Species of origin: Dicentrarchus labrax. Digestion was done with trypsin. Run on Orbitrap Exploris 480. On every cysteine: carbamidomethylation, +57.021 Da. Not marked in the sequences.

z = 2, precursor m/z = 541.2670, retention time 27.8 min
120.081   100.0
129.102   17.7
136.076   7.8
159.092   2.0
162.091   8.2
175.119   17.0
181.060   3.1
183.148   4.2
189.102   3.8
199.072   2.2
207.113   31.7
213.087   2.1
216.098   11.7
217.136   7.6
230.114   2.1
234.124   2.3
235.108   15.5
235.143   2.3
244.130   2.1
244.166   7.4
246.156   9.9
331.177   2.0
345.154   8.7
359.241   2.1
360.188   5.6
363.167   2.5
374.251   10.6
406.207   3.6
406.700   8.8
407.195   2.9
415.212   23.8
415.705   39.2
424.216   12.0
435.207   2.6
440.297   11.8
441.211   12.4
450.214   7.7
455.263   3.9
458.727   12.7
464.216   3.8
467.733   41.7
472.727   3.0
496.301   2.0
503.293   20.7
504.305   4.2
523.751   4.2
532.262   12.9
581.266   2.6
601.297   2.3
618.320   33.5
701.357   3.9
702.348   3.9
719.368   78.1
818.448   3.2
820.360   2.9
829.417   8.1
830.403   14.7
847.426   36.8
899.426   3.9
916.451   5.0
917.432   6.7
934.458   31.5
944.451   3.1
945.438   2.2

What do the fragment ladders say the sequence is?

Precursor at m/z 541.2670 and 2+, hence neutral mass 1080.519 Da.

The y ions, taken from the C-terminus, build up from water plus a proton (19.018):
y1 175.119: +156.101 = R
y2 246.156: +71.037 = A
y3 374.251: +128.095 = K
y4 503.293: +129.042 = E
y5 618.320: +115.027 = D
y6 719.368: +101.048 = T
y7 847.426: +128.058 = Q
y8 934.458: +87.032 = S
The gap from the last y ion to the whole peptide (MH+) is 147.07, which corresponds to F

b series, N-terminal residue first, counted from a proton (1.007):
b2 235.108: +234.101 = a mass that would fit A + Y, or F + S, or H + P
b3 363.167: +128.059 = Q
b4 464.216: +101.049 = T

The matching sequence is FSQTDEKAR, which has a calculated mass of 1080.520 Da.

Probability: 99%
Explained peaks: 120.081 -> F immonium; 719.368 -> y6; 467.733 -> y8^2; 415.705 -> y7-NH3^2; 847.426 -> y7; 618.320 -> y5; 207.113 -> a2; 934.458 -> y8; 415.212 -> y7-H2O^2; 503.293 -> y4; 175.119 -> y1; 235.108 -> b2; 830.403 -> y7-NH3; 532.262 -> p-H2O^2; 458.727 -> y8-H2O^2; 424.216 -> y7^2; 216.098 -> internal SQ; 374.251 -> y3; 246.156 -> y2; 345.154 -> b3-H2O; 829.417 -> y7-H2O; 917.432 -> y8-NH3; 360.188 -> y6^2; 916.451 -> y8-H2O; 702.348 -> y6-NH3; 701.357 -> y6-H2O; 464.216 -> b4; 363.167 -> b3; 601.297 -> y5-NH3; 230.114 -> internal QT